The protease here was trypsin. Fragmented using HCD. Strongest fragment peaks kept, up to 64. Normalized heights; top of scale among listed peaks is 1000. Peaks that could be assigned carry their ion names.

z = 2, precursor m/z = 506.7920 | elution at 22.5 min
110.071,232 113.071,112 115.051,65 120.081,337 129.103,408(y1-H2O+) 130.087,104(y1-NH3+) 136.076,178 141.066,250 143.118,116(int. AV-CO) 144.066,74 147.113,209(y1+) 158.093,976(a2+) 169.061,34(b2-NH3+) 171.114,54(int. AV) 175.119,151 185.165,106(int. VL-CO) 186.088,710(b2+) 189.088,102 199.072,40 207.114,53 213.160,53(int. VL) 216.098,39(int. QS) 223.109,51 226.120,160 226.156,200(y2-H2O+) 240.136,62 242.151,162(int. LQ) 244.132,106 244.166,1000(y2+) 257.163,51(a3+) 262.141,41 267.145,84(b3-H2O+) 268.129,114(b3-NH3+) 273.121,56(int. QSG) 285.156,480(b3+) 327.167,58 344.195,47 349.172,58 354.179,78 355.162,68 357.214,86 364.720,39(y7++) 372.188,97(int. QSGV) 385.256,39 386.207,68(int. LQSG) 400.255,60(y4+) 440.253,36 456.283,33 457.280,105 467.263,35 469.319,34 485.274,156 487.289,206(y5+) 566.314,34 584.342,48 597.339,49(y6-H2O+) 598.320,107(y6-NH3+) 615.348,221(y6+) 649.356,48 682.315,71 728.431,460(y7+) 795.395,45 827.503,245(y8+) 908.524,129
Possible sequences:
- NAVLQSGVPK: almost certain, 99%
PTMs: none; Chemical formula: C44H77N13O14; Precursor error: -1.8 ppm; Matched intensity: 67%; Cleavages seen: 7 of 9; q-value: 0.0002; Stretches of unproven order: N1-A2, G7-V8